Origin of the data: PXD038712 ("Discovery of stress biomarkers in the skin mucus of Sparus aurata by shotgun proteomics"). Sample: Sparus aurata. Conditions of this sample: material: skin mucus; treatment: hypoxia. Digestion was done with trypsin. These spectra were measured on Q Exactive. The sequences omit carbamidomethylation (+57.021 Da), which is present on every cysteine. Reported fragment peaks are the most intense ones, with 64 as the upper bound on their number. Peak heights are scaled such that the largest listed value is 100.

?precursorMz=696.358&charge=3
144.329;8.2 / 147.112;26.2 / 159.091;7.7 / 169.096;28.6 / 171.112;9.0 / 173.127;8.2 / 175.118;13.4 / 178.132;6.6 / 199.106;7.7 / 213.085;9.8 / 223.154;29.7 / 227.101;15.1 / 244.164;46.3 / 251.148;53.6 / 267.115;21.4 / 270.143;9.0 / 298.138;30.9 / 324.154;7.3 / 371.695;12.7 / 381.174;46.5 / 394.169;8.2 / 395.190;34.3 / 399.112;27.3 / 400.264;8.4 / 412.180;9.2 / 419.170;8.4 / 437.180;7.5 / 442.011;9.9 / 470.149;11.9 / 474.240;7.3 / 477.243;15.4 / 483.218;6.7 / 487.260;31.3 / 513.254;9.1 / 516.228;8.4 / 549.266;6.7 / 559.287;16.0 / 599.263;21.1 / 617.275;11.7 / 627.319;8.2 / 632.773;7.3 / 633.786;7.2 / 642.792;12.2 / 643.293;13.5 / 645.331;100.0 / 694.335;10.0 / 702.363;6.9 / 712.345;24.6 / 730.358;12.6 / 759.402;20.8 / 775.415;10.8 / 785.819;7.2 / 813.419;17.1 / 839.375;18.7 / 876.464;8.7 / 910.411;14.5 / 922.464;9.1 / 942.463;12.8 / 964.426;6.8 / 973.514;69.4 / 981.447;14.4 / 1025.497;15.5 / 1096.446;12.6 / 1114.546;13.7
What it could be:
#1 HLPEPAPAETAPTSTETIPK: 99%
Modifications: none | Protein: Coiled-coil domain-containing protein 86 (ccdc86, A0A671X3M8) | Precursor neutral mass: 2086.052 Da | Residues whose order the peaks leave open: H1-L2, P3-E4, P5-A6, T10-A11, S14-I18
Peak annotations: y1 (147.112) | int(PA) (169.096) | int(PT-CO) (171.112) | int(PT) (199.106) | a2 (223.154) | int(PE) (227.101) | y2 (244.164) | b2 (251.148) | int(TAP) (270.143) | int(EPA) (298.138) | int(PEP) (324.154) | b7++ (371.695) | int(PEPA) (395.190) | b4 (477.243) | y9++ (487.260) | b10-H2O++ (513.254) | int(PTSTE) (516.228) | int(PTSTET) (617.275) | b6-H2O (627.319) | b6 (645.331) | y7 (775.415) | b8 (813.419) | y8 (876.464) | b9 (942.463) | y9 (973.514) | b10-H2O (1025.497) | b11 (1114.546)